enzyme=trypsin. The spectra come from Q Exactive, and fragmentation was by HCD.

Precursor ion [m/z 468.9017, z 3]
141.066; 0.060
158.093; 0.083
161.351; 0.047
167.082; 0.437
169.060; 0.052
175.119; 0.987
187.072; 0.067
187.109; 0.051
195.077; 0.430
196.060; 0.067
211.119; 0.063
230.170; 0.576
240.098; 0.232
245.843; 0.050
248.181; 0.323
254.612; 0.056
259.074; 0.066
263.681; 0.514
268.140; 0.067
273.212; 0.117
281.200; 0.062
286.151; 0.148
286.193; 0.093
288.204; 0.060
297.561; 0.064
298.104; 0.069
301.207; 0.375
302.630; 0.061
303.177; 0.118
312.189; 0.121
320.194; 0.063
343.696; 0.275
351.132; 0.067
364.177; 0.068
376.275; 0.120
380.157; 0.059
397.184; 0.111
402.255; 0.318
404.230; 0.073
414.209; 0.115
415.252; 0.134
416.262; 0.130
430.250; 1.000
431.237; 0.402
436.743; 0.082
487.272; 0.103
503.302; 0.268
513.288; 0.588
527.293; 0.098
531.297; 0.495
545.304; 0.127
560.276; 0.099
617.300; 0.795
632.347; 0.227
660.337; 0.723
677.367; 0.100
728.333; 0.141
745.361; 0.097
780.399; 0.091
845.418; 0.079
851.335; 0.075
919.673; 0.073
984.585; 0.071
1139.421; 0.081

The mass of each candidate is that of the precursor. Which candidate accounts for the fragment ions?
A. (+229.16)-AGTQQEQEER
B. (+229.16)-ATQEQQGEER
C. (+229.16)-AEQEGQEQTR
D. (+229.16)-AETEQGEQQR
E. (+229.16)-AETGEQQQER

Candidate D. Matches (b and y ions) = 2 for A, 3 for B, 4 for C, 11 for D and 6 for E.

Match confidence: almost certain
Assignments:
mz,ion
158.09,y1-NH3
169.06,GE-H2O internal
175.12,y1
187.07,GE internal
230.17,intact tag
273.21,a1
286.15,y2-NH3
301.21,b1
303.18,y2
364.18,y6-H2O(2+)
402.26,a2
414.21,y3-NH3
430.25,b2
431.24,y3
503.30,a3
513.29,b3-H2O
531.30,b3
560.28,y4
617.30,y5
632.35,a4
660.34,b4
728.33,y6-NH3
745.36,y6
845.42,b6